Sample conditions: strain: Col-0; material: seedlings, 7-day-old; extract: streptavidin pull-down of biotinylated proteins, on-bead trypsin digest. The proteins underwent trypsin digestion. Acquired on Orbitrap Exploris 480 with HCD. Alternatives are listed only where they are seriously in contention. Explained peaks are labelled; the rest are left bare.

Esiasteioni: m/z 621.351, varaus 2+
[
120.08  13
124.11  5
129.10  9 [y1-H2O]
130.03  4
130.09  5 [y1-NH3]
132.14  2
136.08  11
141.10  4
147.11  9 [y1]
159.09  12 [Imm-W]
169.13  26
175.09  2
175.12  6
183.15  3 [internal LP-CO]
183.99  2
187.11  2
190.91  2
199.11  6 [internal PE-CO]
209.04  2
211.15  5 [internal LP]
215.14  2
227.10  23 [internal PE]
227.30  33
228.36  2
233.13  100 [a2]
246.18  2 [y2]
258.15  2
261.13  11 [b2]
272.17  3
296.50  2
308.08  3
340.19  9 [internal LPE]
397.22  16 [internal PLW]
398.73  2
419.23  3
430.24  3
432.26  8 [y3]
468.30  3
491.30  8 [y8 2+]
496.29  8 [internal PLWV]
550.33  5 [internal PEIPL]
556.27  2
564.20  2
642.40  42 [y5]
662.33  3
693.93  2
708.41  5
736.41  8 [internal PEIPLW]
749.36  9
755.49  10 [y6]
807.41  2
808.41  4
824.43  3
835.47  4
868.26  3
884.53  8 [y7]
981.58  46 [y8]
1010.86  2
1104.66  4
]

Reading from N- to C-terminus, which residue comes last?
K (lysine).

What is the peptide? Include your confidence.
#1 M[Oxidation]LPEIPLWVK: confident

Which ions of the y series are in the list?
y1, y2, y3, y5, y6, y7 and y8.

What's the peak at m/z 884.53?
The identity of the m/z 884.53 peak is y7: the last 7 residues (EIPLWVK), charge 1+.